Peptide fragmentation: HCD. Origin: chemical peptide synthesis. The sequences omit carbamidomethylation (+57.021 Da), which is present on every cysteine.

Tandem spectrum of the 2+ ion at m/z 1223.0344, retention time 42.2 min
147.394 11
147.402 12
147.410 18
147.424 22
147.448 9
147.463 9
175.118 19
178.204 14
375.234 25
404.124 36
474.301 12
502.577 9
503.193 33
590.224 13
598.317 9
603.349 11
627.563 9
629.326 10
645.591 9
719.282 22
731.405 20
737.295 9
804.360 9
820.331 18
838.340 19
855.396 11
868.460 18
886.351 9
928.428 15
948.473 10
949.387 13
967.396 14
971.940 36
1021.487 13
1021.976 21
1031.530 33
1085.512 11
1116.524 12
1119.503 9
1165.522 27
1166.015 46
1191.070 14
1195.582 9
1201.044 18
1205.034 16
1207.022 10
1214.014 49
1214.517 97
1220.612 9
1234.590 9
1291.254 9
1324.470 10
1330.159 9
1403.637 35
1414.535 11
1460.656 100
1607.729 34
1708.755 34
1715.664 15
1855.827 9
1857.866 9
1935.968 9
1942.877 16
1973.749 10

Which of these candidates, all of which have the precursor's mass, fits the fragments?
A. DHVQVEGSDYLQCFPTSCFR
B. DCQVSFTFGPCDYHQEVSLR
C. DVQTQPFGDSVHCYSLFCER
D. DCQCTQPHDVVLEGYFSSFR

Answer: B
The b and y ion matches total 3 for A, 25 for B, 2 for C and 6 for D.

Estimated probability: 99%
Annotated peaks:
| m/z | ion |
|---|---|
| 175.118 | y1 |
| 375.234 | y3 |
| 404.124 | b3 |
| 474.301 | y4 |
| 503.193 | b4 |
| 590.224 | b5 |
| 603.349 | y5 |
| 719.282 | b6-H2O |
| 731.405 | y6 |
| 737.295 | b6 |
| 804.360 | y13 2+ |
| 820.331 | b7-H2O |
| 838.340 | b7 |
| 868.460 | y7 |
| 928.428 | y15 2+ |
| 967.396 | b8-H2O |
| 971.940 | y16 2+ |
| 1021.487 | y17 2+ |
| 1031.530 | y8 |
| 1085.512 | y18 2+ |
| 1165.522 | y19 2+ |
| 1166.015 | y19 2+ isotope |
| 1214.014 | precursor-H2O 2+ |
| 1214.517 | precursor-NH3 2+ |
| 1403.637 | y11 |
| 1414.535 | b12 |
| 1460.656 | y12 |
| 1607.729 | y13 |
| 1708.755 | y14 |
| 1855.827 | y15 |
| 1942.877 | y16 |